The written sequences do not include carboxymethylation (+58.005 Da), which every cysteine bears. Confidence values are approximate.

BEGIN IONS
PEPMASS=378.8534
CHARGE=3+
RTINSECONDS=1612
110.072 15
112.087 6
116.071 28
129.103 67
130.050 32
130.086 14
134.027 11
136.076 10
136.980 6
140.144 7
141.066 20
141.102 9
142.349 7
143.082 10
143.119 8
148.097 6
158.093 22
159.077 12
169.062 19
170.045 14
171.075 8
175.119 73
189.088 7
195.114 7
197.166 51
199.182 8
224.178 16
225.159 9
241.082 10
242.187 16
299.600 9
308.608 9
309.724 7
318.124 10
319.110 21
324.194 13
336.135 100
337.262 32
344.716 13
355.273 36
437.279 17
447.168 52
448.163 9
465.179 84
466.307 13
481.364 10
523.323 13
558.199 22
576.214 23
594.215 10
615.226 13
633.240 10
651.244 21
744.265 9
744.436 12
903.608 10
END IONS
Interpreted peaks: 175.119: y1 | 336.135: y2 | 465.179: y3 | 594.215: y4 | 651.244: y5 | 242.187: b2 | 355.273: b3 | 158.093: y1-NH3 | 318.124: y2-H2O | 319.110: y2-NH3 | 447.168: y3-H2O | 576.214: y4-H2O | 633.240: y5-H2O | 224.178: b2-H2O | 225.159: b2-NH3 | 337.262: b3-H2O | 466.307: b4-H2O | 523.323: b5-H2O | 112.087: R-NH3 immonium
Ranking:
1. KLLEGEECR (high, 99%)
Mods: only the fixed ones
Calculated monoisotopic mass: 1133.5387 Da
Precursor mass error: -0.3 ppm
Bond coverage: 7 of 8
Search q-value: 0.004
Observed mass: 1133.538 Da
Residues the ladder does not order: K1-L2

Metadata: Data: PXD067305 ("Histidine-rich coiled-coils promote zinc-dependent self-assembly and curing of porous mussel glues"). This one is from Mytilus edulis. Digestion was done with trypsin. Mass spectrometer used: Orbitrap Fusion.